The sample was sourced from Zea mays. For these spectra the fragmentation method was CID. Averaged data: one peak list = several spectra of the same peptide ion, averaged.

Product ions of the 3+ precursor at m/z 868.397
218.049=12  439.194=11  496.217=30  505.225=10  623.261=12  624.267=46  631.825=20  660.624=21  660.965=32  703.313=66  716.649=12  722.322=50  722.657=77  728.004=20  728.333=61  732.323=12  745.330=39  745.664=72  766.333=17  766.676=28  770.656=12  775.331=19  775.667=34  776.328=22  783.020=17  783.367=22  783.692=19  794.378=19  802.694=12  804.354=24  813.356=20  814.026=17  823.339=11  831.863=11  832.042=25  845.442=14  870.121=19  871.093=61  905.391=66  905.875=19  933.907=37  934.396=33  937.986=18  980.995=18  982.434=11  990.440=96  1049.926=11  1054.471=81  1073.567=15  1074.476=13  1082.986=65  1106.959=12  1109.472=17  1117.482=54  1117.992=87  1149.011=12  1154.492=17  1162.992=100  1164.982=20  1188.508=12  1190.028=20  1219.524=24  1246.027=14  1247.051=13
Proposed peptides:
1) INSVEEGIHHC[Carbamidomethyl]NASNFGLQGC[Carbamidomethyl]IF (90%)
Modifications: carbamidomethylation on C11 and carbamidomethylation on C21 | From protein: NADP-dependent glyceraldehyde-3-phosphate dehydrogenase (GPN1, Q43272) | Position in protein: 404-426 | Protein's organism: Zea mays | Stretches of unproven order: I1-N2, S3-N15
Annotated peaks:
y3 439.19
y4 496.22
y5 624.27
b13-H2O 2+ 722.32
b14-NH3 2+ 766.33
y7 794.38
b15-NH3 2+ 823.34
b15 2+ 831.86
b16 2+ 905.39
b17 2+ 933.91
b17 2+ isotope 934.40
b18 2+ 990.44
b19 2+ 1054.47
b20-NH3 2+ 1074.48
b20 2+ 1082.99
b21-NH3 2+ 1154.49
b21 2+ 1162.99
y21 2+ 1188.51
b22 2+ 1219.52